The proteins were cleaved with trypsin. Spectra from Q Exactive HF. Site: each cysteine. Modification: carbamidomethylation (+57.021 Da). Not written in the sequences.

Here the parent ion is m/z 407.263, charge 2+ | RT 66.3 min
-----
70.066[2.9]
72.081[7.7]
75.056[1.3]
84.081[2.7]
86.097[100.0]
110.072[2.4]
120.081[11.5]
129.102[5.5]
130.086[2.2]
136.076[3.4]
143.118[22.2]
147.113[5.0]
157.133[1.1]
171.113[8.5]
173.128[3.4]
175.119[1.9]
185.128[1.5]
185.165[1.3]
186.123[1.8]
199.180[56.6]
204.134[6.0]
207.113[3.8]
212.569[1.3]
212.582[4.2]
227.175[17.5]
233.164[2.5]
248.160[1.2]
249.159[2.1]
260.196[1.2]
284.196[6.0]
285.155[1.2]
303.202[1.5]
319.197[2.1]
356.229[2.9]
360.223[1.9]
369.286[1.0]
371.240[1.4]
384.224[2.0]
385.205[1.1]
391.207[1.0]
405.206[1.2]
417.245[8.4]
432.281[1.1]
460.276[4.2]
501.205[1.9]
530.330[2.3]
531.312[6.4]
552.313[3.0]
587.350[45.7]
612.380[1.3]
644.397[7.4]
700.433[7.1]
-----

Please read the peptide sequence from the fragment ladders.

Taking the precursor at m/z 407.263 with its charge of 2+, we get a neutral mass of 812.511 Da.

y series, C-terminal residue first, counted from water plus a proton (19.018):
y1 147.113: +128.095 = K
y2 204.134: +57.021 = G
y3 303.202: +99.068 = V
y4 360.223: +57.021 = G
y5 417.245: +57.022 = G
y6 530.330: +113.085 = L/I
y7 587.350: +57.020 = G
y8 700.433: +113.083 = L/I
From the last y ion up to MH+: 113.09 = L/I

The b ions, taken from the N-terminus, build up from a proton (1.007):
b2 227.175: +226.168 = possibly L/I + L/I
b3 284.196: +57.021 = G

matched_peptide = LLGLGGVGK; calculated_mass = 812.512 Da. The steps do not tell L from I, so the letters chosen there are not shown by the ladders.

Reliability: confident
Assigned peaks: 86.10 = imm. L/I | 199.18 = a2 | 587.35 = y7 | 143.12 = LG-CO internal | 227.18 = b2 | 171.11 = LG internal | 417.25 = y5 | 72.08 = imm. V | 700.43 = y8 | 284.20 = b3 | 204.13 = y2 | 129.10 = y1-H2O | 147.11 = y1 | 84.08 = imm. K-NH3 | 530.33 = y6 | 130.09 = y1-NH3 | 360.22 = y4 | 186.12 = y2-H2O | 303.20 = y3 | 285.16 = GLGG internal